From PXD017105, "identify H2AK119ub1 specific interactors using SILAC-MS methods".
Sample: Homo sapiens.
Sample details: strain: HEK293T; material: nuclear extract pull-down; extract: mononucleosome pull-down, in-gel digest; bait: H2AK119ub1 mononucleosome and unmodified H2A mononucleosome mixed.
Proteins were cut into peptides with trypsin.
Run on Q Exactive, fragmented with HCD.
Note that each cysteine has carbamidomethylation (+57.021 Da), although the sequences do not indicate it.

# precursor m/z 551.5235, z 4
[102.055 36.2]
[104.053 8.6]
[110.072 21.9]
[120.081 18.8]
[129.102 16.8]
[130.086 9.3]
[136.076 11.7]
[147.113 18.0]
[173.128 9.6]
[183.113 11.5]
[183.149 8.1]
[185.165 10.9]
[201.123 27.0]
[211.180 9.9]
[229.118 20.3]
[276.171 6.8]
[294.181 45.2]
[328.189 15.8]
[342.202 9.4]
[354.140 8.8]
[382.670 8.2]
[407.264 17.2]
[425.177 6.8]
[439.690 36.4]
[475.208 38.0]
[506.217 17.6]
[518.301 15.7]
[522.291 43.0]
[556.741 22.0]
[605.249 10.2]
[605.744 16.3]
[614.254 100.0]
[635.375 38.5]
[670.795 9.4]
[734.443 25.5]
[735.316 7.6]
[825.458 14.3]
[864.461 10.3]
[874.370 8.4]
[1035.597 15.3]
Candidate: N(deam)THATTHNAYDLEVIDIFK
Chance of being right: 0.95
Competing matches: nothing close
Mods: deamidation on N1
Formula: C98H147N25O33
Precursor mass error: +2.5 ppm
Bonds covered: 14 of 18
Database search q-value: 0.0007
Source protein: Poly [ADP-ribose] polymerase 1 (PARP1, P09874)
Organism: Homo sapiens
Observed mass: 2202.065 Da
Order not fixed by the main ion series: N1-H3, T5-H7
Assignments:
ion	m/z
y1	147.113
y2	294.181
y3	407.264
y4	522.291
y5	635.375
y6	734.443
b3	354.140
b4	425.177
b7²⁺	382.670
b8²⁺	439.690
b9²⁺	475.208
b10²⁺	556.741
b11²⁺	614.254
b12²⁺	670.795
b13²⁺	735.316
y1-H2O	129.102
y1-NH3	130.086
y2-H2O	276.171
b11-H2O²⁺	605.249
b11-NH3²⁺	605.744
DL-CO internal	201.123
DL internal	229.118
VID internal	328.189
LEV internal	342.202
Imm-E	102.055
Imm-H	110.072
Imm-F	120.081
Imm-Y	136.076